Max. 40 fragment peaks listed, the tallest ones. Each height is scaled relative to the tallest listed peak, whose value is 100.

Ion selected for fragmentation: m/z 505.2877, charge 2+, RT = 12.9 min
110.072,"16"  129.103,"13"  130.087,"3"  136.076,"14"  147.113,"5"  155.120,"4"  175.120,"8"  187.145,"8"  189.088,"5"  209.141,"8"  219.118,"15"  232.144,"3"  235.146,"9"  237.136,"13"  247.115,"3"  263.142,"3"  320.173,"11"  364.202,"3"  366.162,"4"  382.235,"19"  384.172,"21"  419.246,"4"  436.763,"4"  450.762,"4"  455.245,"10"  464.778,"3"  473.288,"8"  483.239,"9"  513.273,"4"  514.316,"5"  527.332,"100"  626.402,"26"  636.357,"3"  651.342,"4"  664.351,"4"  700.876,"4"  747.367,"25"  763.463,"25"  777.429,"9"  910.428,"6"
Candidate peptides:
  M(+15.99)VHVPVVGR, secure
Modifications: oxidation on M1 | Elemental formula: C44H76N14O11S | Intensity explained: 68% | Backbone bonds with an ion: 5 of 8 | Protein match: LexA repressor (lexA, A0A8S0WPI3) | Position in protein: 82-90 | Taxon: Acididesulfobacillus acetoxydans | Measured neutral mass: 1008.561 Da | Residues the ladder does not order: M1-V2, P5-V7
Fragment annotation: imm(H) at 110.072; y1 at 175.120; int. VH-CO at 209.141; a2 at 219.118; y2 at 232.144; int. VH at 237.136; b2 at 247.115; b3-CH4SO at 320.173; b3-H2O at 366.162; y7++ at 382.235; b3 at 384.172; b4-CH4SO at 419.246; a4 at 455.245; prec-CH4SO++ at 473.288; b4 at 483.239; y5 at 527.332; y6 at 626.402; y7 at 763.463

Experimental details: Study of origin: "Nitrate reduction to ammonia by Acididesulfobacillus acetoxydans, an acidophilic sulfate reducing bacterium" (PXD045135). This one is from Acididesulfobacillus acetoxydans. The enzyme used for digestion was trypsin. Mass spectrometer: Orbitrap Exploris 480. Fragmentation method: HCD.